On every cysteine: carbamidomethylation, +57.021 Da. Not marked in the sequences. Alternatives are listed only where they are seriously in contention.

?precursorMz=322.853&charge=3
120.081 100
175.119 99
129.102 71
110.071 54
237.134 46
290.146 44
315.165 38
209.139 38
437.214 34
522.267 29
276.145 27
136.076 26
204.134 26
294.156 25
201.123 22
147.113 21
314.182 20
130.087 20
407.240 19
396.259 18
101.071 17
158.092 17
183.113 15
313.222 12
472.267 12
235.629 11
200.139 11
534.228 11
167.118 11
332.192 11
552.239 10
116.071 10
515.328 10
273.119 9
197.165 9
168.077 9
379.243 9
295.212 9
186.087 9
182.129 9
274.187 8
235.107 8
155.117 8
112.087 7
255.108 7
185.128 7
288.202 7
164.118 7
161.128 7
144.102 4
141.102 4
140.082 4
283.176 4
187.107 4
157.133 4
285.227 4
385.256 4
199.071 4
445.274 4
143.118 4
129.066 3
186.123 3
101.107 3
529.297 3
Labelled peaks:
- y1, 147.113
- y2, 204.134
- y3, 332.192
- y4, 445.274
- b2, 237.134
- b3, 294.156
- b4, 407.240
- b5, 522.267
- y1-18, 129.102
- y1-17, 130.087
- y2-18, 186.123
- y2-17, 187.107
- y3-18, 314.182
- y3-17, 315.165
- b3-18, 276.145
- a2, 209.139
- a4, 379.243
- Imm-Q, 101.071
- Imm-K, 101.107
- Imm-H, 110.071
Plausible peptides:
1) HVGLDIQGK 90%
Modified residues: none
Chemical formula: C42H71N13O13
Theoretical neutral mass: 965.5294 Da
Intensity explained: 43%
Cleavages seen: 7 of 8
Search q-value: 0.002
Organism: Neurospora crassa
Observed mass: 965.537 Da

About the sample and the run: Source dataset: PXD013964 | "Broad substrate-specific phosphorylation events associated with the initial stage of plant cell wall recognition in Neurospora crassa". The sample analysed here came from Neurospora crassa. The sample: strain: FGSC 2489; genotype: wild type; medium: Vogel's salts, pre-grown on 2% sucrose; treatment: glucomannodextrins; dose: 2 mM; time: 2 minute. Digestion enzyme: trypsin. The instrument used was Q Exactive.